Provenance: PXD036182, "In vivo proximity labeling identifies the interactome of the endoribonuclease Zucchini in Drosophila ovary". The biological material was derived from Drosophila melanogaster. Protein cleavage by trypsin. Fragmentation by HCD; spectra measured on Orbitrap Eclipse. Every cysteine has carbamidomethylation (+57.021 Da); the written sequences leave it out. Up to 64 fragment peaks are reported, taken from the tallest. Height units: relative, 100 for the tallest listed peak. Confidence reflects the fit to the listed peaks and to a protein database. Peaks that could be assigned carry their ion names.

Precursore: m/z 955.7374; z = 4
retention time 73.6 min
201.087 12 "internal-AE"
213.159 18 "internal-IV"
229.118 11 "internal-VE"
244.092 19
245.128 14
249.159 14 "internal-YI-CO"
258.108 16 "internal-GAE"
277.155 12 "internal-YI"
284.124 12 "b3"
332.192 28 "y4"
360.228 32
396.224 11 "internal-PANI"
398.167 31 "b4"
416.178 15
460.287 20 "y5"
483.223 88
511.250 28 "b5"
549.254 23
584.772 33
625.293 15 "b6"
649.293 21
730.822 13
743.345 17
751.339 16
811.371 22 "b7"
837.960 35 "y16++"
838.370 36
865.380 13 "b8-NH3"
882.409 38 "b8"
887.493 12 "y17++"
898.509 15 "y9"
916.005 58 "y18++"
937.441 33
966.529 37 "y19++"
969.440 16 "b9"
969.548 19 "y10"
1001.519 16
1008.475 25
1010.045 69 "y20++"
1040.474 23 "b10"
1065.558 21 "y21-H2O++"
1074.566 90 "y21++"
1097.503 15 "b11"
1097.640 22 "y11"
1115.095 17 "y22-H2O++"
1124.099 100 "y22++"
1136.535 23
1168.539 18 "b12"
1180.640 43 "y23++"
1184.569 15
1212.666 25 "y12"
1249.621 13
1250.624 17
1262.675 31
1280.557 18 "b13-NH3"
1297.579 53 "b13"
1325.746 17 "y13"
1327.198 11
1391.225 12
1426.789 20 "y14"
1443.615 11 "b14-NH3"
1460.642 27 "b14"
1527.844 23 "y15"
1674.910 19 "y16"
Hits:
1. DPANINWASAGAEYIVESTGVFTTIDKASTHLKGGAK, leaning, 75%
2. PDANINWASAGAEYIVESTGVFTTIDKASTHLKGGAK, doubtful, 25%
These differ by one swap of neighbours.
Neutral mass: 3818.920 Da